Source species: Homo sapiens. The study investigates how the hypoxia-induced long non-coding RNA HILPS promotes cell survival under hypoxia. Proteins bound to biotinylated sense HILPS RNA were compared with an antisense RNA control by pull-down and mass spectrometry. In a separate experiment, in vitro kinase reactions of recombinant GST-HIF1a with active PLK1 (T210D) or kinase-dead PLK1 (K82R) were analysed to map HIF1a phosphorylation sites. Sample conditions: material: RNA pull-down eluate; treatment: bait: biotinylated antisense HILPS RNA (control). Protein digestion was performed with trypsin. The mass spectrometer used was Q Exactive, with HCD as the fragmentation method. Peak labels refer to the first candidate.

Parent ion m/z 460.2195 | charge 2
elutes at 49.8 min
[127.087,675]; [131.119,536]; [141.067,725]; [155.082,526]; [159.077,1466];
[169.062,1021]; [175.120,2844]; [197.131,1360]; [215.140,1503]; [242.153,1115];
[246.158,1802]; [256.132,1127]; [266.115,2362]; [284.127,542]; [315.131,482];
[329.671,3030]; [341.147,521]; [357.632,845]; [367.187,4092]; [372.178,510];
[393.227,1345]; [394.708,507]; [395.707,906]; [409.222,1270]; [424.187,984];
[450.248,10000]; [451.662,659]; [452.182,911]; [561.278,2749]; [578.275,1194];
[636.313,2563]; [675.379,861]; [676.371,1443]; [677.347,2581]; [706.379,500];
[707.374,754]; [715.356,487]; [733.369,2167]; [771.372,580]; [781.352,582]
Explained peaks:
| m/z | ion |
|---|---|
| 450.248 | y_4 |
| 367.187 | y_6 2+ |
| 175.120 | y_1 |
| 636.313 | y_5 |
| 266.115 | b_3-H2O |
| 733.369 | y_6 |
| 246.158 | y_2 |
| 159.077 | a_2 |
| 393.227 | y_3 |
| 256.132 | a_3 |
| 169.062 | b_2-H2O |
| 452.182 | b_4-H2O |
| 127.087 | GP-CO internal |
| 284.127 | b_3 |
| 155.082 | GP internal |
| 341.147 | GPE[Carbamidomethyl] internal |
| 715.356 | y_6-H2O |
Putative peptide: EGPE[Carbamidomethyl]GFAR
Certainty: 90%
Molecular formula: C39H58N12O14; Calculated mass: 918.4195 Da; Mass error: +5.3 ppm; Intensity explained: 57%; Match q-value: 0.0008; Source protein: Pyruvate carboxylase, mitochondrial (PC, P11498); Protein positions: 548-555; Organism: Homo sapiens; Observed mass: 918.424 Da